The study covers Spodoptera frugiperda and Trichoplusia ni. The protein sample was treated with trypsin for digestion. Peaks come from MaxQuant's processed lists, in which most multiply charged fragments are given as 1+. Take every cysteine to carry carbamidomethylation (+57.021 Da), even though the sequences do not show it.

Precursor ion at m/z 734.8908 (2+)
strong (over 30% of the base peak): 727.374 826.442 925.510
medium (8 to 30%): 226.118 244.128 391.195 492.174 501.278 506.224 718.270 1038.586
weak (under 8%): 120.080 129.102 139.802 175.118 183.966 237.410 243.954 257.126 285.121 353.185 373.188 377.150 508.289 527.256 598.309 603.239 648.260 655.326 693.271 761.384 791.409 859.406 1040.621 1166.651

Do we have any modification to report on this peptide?
The answer is no.

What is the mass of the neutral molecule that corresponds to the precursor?
Taking the proton mass 1.00728 off the m/z and then multiplying by 2 gives 1467.767 Da.

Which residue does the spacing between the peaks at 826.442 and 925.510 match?
Spacing 99.068 -> valine (V), residue mass 99.068.

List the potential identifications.
SSQQLVVPETPQR, probability 0.99

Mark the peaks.
175.118 = y1, 226.118 = int(PQ), 257.126 = int(QQ), 285.121 = b3-H2O, 501.278 = y4, 727.374 = y6, 826.442 = y7, 925.510 = y8, 1038.586 = y9, 1166.651 = y10

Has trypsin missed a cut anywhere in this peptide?
It has none.